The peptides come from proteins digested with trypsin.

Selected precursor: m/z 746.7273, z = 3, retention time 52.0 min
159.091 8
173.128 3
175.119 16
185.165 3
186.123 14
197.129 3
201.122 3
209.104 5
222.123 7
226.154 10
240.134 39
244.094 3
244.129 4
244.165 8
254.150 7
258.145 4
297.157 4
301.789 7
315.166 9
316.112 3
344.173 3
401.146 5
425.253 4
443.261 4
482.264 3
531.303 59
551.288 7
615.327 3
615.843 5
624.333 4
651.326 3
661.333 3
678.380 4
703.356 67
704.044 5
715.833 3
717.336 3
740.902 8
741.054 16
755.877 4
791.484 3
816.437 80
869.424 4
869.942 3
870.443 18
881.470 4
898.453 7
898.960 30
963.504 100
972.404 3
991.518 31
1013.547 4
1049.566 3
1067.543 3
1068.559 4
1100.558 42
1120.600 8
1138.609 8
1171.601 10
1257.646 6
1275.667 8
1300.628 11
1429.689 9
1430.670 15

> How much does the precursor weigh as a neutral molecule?
It is 2237.160 Da, since (m/z − 1.00728) × 3 gives that value.

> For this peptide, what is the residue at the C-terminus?
That is arginine (R).

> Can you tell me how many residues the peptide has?
Residues: 20.

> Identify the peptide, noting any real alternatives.
1. EKGKGPVIEEAHFLGDGLWR [very strong]

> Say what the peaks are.
m/z 963.504: y8
m/z 816.437: y7
m/z 703.356: y6
m/z 531.303: y4
m/z 1100.558: y9
m/z 240.134: b2-18
m/z 741.054: precursor-17(3+)
m/z 175.119: y1
m/z 186.123: int KG
m/z 1300.628: y11
m/z 1171.601: y10
m/z 315.166: b3
m/z 1429.689: y12
m/z 1120.600: b11-18
m/z 1275.667: b12
m/z 159.091: Imm-W
m/z 1138.609: b11
m/z 898.453: y16(2+)
m/z 254.150: int GPV
m/z 1257.646: b12-18
m/z 209.104: int AH
m/z 443.261: b4
m/z 297.157: b3-18
m/z 258.145: b2
m/z 425.253: b4-18
m/z 197.129: int PV
m/z 344.173: y2-17
m/z 1049.566: b10-18
m/z 791.484: b8-18
m/z 869.942: y15(2+)

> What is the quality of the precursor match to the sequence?
Since the calculated m/z is 746.7270, the error works out to +0.3 ppm.

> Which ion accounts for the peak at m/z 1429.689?
The ion at m/z 1429.689 is y12, corresponding to the last 12 residues (EEAHFLGDGLWR), charge 1+.

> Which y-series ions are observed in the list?
y1, y4, y6, y7, y8, y9, y10, y11, y12, y15 and y16.